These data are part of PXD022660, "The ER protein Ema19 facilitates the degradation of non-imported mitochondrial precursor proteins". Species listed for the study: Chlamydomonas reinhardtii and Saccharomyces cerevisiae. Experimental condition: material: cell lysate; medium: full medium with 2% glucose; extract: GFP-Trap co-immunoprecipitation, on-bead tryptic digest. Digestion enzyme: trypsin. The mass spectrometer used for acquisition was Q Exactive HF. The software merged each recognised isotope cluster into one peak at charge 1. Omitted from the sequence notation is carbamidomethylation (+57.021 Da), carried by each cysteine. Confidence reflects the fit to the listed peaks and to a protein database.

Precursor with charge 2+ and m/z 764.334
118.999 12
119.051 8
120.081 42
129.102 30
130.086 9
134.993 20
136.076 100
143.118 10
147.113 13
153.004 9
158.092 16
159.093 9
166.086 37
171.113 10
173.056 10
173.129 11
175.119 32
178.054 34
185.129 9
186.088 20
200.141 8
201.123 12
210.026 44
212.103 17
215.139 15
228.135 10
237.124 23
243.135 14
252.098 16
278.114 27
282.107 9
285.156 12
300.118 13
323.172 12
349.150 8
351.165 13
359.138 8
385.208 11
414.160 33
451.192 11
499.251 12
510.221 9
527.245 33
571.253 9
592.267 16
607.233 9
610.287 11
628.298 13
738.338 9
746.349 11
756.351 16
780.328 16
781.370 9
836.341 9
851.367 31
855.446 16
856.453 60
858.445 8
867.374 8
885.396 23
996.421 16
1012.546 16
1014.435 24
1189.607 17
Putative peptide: NPSDITQEEYNAF
Assignment confidence: 99%
Mods: none
Formula: C66H94N16O26
Intensity explained: 41%
Bonds covered: 10 of 12
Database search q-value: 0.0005
Observed mass: 1526.653 Da
Peptide ends: one end was not made by the enzyme
Stretches of unproven order: N1-P2, S3-D4
Annotated peaks: 136.076 -> immonium Y, 120.081 -> immonium F, 166.086 -> y1, 414.160 -> b4, 527.245 -> b5, 1014.435 -> b9, 885.396 -> b8, 237.124 -> y2, 212.103 -> b2, 996.421 -> b9-H2O, 756.351 -> b7, 628.298 -> b6, 351.165 -> y3, 300.118 -> int(PSD), 499.251 -> a5, 610.287 -> b6-H2O, 510.221 -> b5-NH3, 738.338 -> b7-H2O, 282.107 -> b3-NH3, 867.374 -> b8-H2O, 349.150 -> int(YNA)